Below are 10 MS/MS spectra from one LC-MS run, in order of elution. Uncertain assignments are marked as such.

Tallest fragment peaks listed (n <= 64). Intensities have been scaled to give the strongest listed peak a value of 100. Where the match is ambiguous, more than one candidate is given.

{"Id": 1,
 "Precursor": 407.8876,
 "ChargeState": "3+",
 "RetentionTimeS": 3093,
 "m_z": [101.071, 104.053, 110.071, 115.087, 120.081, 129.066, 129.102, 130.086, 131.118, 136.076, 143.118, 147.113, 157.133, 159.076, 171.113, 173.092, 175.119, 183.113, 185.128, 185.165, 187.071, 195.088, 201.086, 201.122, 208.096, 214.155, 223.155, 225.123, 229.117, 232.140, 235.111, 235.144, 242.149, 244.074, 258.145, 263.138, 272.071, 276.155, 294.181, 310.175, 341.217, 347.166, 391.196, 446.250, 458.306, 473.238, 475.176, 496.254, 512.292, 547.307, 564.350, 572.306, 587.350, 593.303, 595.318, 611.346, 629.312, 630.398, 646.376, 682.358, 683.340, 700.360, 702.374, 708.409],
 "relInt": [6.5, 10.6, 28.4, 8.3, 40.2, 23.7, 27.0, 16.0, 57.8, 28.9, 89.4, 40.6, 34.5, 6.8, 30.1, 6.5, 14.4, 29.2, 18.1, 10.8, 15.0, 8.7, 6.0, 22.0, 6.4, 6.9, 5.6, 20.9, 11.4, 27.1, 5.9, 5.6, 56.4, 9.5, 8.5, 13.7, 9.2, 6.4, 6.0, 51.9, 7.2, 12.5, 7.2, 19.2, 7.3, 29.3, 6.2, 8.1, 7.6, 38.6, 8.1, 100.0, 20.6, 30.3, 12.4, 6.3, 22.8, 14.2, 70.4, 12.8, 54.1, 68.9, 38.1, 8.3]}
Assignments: 147.113 y1 +K; 496.254 y4 +DHP; 595.318 y5 +V; 708.409 y6 +L; 229.117 b2 +EV; 129.102 y1-18; 130.086 y1-17; 201.122 a2; 258.145 a3; 110.071 immonium H
Sequence: EVGEVLVDHPK
Estimated probability: 90%
Modifications: none

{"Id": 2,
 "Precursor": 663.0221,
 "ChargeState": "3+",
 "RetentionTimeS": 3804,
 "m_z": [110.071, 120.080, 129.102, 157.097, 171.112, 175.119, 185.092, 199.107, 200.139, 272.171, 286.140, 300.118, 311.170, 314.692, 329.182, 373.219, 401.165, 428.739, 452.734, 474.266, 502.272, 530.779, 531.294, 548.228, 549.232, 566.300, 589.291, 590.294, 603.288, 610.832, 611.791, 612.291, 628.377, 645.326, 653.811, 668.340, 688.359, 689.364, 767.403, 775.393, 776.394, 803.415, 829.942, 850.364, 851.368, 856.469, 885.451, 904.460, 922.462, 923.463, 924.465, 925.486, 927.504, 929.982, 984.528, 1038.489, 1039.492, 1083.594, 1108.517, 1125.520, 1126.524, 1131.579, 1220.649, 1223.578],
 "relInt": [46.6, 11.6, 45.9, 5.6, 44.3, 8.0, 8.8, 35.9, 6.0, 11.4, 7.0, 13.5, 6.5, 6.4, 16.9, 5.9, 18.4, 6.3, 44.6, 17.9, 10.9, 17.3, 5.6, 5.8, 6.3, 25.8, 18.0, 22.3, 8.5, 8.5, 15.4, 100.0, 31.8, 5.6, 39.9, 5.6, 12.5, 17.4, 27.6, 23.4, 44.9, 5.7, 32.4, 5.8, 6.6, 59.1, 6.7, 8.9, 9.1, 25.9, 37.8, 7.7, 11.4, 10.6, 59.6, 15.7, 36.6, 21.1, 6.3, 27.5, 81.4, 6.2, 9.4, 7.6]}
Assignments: 175.119 y1 +R; 628.377 y6; 314.692 y6^2; 856.469 y8 +PM; 428.739 y8^2; 927.504 y9 +A; 984.528 y10 +G; 1083.594 y11 +V; 1220.649 y12 +H; 610.832 y12^2; 829.942 y17^2; 929.982 y19^2 +AE; 200.139 b2 +KA; 329.182 b3 +E; 668.340 b7; 767.403 b8 +V; 904.460 b9 +H; 452.734 b9^2; 502.272 b10^2 +V; 530.779 b11^2 +G; 1131.579 b12 +A; 566.300 b12^2; 885.451 y18-18^2; 311.170 b3-18; 110.071 immonium H
Sequence: KAEPGNAVHVGAPMPGVISR
Estimated probability: 99%
Modifications: none
Likely interfering peptide: TPSDFSVDTTPR (2+, m/z 661.81): 199.107 b2; 272.171 y2; 286.140 b3; 373.219 y3; 401.165 b4; 474.266 y4; 589.291 y5; 688.359 y6; 775.393 y7; 922.462 y8

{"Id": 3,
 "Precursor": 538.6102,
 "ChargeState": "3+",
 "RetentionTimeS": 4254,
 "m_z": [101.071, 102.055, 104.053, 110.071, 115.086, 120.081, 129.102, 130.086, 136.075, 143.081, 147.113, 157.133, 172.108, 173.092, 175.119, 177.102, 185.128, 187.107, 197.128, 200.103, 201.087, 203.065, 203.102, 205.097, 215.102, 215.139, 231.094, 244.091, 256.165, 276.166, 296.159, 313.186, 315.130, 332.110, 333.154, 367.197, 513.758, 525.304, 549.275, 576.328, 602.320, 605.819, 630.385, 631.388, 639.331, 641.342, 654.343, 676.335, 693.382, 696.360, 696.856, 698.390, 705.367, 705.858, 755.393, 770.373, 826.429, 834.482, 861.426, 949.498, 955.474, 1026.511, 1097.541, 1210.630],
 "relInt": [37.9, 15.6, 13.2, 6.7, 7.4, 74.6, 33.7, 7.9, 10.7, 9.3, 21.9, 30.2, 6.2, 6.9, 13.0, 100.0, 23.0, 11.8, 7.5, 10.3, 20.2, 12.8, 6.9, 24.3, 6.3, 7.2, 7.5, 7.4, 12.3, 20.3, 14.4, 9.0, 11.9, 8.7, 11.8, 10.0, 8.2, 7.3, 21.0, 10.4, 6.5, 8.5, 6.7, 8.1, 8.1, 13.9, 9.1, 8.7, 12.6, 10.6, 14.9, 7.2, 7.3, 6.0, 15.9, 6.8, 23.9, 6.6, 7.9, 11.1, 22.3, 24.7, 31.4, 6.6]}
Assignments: 147.113 y1 +K; 525.304 y4 +YSK; 654.343 y5 +E; 755.393 y6 +T; 826.429 y7 +A; 955.474 y8 +E; 1026.511 y9 +A; 513.758 y9^2; 1097.541 y10 +A; 549.275 y10^2; 1210.630 y11 +I; 605.819 y11^2; 641.342 y12^2 +A; 705.367 y13^2 +Q; 205.097 b2 +GF; 333.154 b3 +Q; 129.102 y1-18; 130.086 y1-17; 696.360 y13-18^2; 696.856 y13-17^2; 177.102 a2; 115.086 int(AA-28); 143.081 int(AA); 157.133 int(AI-28); 172.108 int(QA-28); 173.092 int(AT); 185.128 int(AI); 200.103 int(QA); 201.087 int(AE); 256.165 int(AIA); 313.186 int(QAI); 101.071 immonium Q; 102.055 immonium E; 120.081 immonium F; 136.075 immonium Y
Sequence: GFQAIAAEATEYSKK
Estimated probability: 99%
Modifications: none

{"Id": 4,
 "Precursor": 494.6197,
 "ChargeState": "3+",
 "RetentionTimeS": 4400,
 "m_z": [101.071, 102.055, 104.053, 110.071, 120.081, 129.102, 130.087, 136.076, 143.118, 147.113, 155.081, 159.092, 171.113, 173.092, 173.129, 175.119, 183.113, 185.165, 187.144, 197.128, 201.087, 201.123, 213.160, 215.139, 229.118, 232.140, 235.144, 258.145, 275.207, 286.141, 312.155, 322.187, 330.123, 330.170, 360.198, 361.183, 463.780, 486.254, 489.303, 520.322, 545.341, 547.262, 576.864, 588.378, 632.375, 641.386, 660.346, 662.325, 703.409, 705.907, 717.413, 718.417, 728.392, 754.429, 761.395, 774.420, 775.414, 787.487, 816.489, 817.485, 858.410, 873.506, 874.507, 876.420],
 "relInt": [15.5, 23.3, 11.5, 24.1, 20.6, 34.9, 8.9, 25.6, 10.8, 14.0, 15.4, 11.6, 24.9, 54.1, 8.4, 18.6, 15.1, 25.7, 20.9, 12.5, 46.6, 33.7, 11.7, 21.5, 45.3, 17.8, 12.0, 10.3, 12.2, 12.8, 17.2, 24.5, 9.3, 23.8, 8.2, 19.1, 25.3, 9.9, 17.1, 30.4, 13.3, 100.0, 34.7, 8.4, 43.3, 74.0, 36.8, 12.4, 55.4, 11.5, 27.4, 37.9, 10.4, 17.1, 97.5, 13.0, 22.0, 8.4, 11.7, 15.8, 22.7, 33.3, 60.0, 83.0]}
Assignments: 175.119 y1 +R; 463.780 y8^2; 520.322 y9^2 +L; 576.864 y10^2 +L; 641.386 y11^2 +E; 705.907 y12^2 +E; 201.087 b2 +AE; 632.375 y11-18^2; 173.092 a2; 102.055 immonium E
Sequence: AEELLTAVRPNIR
Estimated probability: 99%
Modifications: none
Likely interfering peptide: IDTLWEGR (2+, m/z 495.25): 229.118 b2; 232.140 y2; 361.183 y3; 547.262 y4; 660.346 y5; 761.395 y6; 876.420 y7

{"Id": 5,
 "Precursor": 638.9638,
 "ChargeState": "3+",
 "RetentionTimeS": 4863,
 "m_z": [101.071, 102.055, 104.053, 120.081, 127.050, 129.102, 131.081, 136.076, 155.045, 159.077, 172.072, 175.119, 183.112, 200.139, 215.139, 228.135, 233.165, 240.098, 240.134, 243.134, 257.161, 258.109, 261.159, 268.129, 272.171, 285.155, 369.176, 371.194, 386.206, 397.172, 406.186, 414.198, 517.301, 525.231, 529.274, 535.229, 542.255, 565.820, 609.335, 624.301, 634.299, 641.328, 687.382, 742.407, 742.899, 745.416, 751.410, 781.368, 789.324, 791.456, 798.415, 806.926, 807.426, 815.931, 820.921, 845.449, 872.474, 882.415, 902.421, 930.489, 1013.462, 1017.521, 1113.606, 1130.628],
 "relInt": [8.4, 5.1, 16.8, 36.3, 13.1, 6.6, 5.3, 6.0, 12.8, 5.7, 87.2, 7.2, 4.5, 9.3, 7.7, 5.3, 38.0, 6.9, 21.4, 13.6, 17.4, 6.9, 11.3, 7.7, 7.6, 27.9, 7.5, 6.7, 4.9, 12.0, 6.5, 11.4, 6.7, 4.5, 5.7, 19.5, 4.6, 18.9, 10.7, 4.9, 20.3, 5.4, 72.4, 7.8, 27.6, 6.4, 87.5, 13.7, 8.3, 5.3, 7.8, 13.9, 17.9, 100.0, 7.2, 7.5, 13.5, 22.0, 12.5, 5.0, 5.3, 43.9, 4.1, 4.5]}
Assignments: 175.119 y1 +R; 406.186 y3 +AC[Carbamidomethyl]; 535.229 y4 +E; 634.299 y5 +V; 781.368 y6 +F; 882.415 y7 +T; 1013.462 y8 +M; 159.077 b2 +GT; 902.421 b9; 131.081 a2; 101.071 immonium Q; 102.055 immonium E; 104.053 immonium M; 120.081 immonium F
Sequence: GTSDDKGQLMTFVEAC[Carbamidomethyl]R
Estimated probability: 99%
Modifications: carbamidomethylation on C16
Likely interfering peptide: GNIEQVGSPLELYSRPR (3+, m/z 639.01): 172.072 b2; 272.171 y2; 285.155 b3; 414.198 b4; 542.255 b5; 641.328 b6; 791.456 y6; 1130.628 y9

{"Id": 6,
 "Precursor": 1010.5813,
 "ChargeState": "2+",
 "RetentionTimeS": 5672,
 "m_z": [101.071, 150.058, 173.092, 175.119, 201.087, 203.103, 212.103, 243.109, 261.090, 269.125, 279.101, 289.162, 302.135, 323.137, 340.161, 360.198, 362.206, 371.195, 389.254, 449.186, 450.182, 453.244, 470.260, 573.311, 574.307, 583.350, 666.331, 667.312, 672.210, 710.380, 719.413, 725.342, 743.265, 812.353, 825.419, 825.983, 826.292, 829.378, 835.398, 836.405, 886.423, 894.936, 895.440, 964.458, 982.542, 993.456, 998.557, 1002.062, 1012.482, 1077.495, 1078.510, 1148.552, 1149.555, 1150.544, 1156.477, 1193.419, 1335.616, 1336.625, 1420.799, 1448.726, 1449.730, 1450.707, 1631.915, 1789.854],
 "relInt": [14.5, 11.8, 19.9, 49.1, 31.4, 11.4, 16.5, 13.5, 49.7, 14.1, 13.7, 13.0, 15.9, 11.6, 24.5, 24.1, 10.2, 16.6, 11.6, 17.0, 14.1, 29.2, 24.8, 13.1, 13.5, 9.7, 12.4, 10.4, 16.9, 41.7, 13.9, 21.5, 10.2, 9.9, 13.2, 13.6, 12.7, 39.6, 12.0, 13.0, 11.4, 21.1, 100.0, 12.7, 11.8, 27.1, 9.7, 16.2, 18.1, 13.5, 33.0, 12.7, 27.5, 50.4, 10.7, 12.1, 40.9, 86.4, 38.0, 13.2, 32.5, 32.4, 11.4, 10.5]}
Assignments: 175.119 y1 +R; 389.254 y3 +IT; 998.557 y9; 719.413 y13^2; 371.195 b4; 470.260 b5 +V; 583.350 b6 +I; 1631.915 b16; 1420.799 y13-17; 1002.062 prec-17^2
Sequence: LAGEVIPSVRPNIGVEITR
Estimated probability: 45%
Next best: LAGEVLPSVRPNIGVEITR (prob. 45%)
The I/L forms fit the peaks equally well.

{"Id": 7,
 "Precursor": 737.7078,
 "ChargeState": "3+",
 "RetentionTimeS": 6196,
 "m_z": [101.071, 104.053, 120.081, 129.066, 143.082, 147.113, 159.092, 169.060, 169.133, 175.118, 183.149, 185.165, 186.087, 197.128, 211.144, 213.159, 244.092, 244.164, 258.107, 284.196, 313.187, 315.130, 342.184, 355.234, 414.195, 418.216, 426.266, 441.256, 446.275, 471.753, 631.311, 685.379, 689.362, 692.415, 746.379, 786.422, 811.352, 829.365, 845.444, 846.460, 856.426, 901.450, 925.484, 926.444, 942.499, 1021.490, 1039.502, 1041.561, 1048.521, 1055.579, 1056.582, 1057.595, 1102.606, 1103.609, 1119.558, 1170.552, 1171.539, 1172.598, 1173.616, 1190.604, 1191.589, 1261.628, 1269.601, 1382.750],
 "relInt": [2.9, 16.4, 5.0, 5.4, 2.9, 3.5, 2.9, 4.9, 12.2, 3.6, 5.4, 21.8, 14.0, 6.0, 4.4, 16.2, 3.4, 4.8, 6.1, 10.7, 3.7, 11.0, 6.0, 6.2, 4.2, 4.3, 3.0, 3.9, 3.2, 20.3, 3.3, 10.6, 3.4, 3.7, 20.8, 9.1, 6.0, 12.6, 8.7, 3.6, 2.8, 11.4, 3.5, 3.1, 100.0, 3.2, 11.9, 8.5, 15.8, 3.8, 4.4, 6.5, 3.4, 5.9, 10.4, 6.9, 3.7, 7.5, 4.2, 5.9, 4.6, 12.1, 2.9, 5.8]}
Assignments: 175.118 y1 +R; 446.275 y4 +TLG; 689.362 y6 +NE; 746.379 y7 +G; 845.444 y8 +V; 942.499 y9 +P; 471.753 y9^2; 1041.561 y10 +V; 1172.598 y11 +M; 1382.750 y13 +PI; 186.087 b2 +GQ; 315.130 b3 +E; 414.195 b4 +V; 829.365 b9; 1039.502 b11 +PI; 1170.552 b12 +M; 1269.601 b13 +V; 925.484 y9-17; 169.060 b2-17; 811.352 b9-18; 1021.490 b11-18; 129.066 int(GA); 169.133 int(VP-28); 183.149 int(PI-28); 197.128 int(VP); 211.144 int(PI); 244.092 int(NE); 258.107 int(QE); 342.184 int(PIM); 101.071 immonium Q; 104.053 immonium M
Sequence: GQEVADTGAPIMVPVGNETLGR
Estimated probability: 99%
Modifications: none
Likely interfering peptide: VIAAAFDTPAVGWR (2+, m/z 737.39): 213.159 b2; 284.196 b3; 355.234 b4; 418.216 y3; 685.379 y6; 786.422 y7; 901.450 y8; 1048.521 y9; 1119.558 y10; 1261.628 y12

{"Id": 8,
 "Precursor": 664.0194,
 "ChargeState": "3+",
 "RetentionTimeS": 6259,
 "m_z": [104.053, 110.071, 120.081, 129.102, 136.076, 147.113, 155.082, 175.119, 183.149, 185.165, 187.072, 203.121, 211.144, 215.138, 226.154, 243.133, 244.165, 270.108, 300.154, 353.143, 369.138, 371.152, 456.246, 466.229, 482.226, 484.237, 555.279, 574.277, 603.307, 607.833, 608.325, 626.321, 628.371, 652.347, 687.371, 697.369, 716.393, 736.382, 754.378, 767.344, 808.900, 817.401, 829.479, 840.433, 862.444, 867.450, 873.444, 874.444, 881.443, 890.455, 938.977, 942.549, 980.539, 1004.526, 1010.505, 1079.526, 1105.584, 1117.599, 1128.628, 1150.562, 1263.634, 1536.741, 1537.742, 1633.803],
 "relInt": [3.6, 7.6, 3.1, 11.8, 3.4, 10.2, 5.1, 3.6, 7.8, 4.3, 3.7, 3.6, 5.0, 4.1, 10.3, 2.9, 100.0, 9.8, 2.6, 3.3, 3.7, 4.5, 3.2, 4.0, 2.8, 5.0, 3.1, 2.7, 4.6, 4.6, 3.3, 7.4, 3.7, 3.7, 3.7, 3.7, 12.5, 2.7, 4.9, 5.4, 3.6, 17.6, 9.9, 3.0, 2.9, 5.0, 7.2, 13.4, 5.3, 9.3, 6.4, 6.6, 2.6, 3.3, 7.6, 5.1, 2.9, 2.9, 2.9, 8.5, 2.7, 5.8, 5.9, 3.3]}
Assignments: 147.113 y1 +K; 244.165 y2 +P; 574.277 y5 +NTD; 687.371 y6 +L; 873.444 y7 +W; 1010.505 y8 +H; 626.321 y10^2 +QL; 697.369 y12^2 +AA; 890.455 y16^2; 938.977 y17^2 +P; 211.144 b2 +IP; 484.237 b5 +GDT; 867.450 b9; 980.539 b10 +L; 1117.599 b11 +H; 652.347 b12^2 +W; 129.102 y1-18; 226.154 y2-18; 1105.584 y9-18; 881.443 y16-18^2; 466.229 b5-18; 183.149 a2; 456.246 a5; 155.082 int(PG); 215.138 int(TI); 270.108 int(PGD); 555.279 int(PGDTIA); 110.071 immonium H
Sequence: IPGDTIAAQLHWLNTDPK
Estimated probability: 99%
Modifications: none

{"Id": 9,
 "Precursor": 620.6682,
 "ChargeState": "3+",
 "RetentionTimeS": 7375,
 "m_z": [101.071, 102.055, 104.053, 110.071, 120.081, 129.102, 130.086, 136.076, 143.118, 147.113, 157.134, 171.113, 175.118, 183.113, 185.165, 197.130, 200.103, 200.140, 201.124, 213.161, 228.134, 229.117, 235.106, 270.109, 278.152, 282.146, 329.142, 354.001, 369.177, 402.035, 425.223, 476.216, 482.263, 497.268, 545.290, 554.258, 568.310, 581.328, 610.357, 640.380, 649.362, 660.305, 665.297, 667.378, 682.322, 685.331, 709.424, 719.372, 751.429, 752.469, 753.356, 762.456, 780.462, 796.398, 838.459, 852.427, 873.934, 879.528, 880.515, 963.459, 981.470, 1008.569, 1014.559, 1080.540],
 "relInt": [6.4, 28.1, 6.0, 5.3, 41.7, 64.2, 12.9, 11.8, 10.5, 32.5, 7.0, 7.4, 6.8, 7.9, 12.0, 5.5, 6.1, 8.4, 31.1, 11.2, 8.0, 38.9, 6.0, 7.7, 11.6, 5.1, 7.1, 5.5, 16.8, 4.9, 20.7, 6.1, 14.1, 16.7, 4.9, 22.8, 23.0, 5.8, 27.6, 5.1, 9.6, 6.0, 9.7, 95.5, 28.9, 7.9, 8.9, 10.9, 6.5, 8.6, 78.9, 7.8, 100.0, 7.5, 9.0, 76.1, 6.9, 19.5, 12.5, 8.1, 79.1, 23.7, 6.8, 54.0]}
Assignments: 147.113 y1 +K; 278.152 y2 +M; 425.223 y3 +F; 554.258 y4 +E; 682.322 y5 +Q; 753.356 y6 +A; 852.427 y7 +V; 981.470 y8 +E; 1080.540 y9 +V; 171.113 b2 +GL; 568.310 b6; 667.378 b7 +V; 780.462 b8 +I; 879.528 b9 +V; 1008.569 b10 +E; 129.102 y1-18; 130.086 y1-17; 665.297 y5-17; 963.459 y8-18; 649.362 b7-18; 762.456 b8-18; 581.328 b12-17^2; 143.118 a2; 752.469 a8; 185.165 int(VI-28); 200.103 int(AQ); 201.124 int(VE-28); 213.161 int(VI); 229.117 int(VE); 270.109 int(PGD); 329.142 int(AQE); 369.177 int(PGDV); 476.216 int(AQEF); 482.263 int(PGDVI); 101.071 immonium Q; 102.055 immonium E; 104.053 immonium M; 120.081 immonium F
Sequence: GLKPGDVIVEVAQEFMK
Estimated probability: 99%
Modifications: none

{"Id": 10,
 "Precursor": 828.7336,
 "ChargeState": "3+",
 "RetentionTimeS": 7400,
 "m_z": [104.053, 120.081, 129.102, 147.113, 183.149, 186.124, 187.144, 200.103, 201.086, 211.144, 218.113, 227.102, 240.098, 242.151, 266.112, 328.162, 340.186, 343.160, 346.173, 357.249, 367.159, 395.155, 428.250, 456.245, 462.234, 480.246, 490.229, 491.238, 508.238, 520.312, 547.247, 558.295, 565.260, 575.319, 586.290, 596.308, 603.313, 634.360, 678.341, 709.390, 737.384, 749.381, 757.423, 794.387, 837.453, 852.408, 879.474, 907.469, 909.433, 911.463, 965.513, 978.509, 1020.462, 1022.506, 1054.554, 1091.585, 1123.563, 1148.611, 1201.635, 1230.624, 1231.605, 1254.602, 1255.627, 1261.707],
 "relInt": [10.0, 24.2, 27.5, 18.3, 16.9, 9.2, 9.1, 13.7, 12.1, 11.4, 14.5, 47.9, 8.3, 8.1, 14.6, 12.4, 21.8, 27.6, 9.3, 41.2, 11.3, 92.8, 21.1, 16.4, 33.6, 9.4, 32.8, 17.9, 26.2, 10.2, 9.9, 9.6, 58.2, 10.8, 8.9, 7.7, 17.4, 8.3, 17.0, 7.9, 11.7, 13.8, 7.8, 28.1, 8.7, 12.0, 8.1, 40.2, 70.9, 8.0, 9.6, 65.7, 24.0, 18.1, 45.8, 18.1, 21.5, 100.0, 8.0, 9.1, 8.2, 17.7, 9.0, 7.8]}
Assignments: 147.113 y1 +K; 737.384 y6; 852.408 y7 +D; 909.433 y8 +G; 1022.506 y9 +I; 1123.563 y10 +T; 1254.602 y11 +M; 1020.462 b9; 129.102 y1-18; 104.053 immonium M; 120.081 immonium F
Sequence: TGKPWGMDFPIMTIGDFVDTQK
Estimated probability: 90%
Modifications: none

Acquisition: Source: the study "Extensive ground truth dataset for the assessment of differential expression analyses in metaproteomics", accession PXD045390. Proteins were subjected to digestion with trypsin. The spectra come from Orbitrap Exploris 480, and fragmentation was by HCD.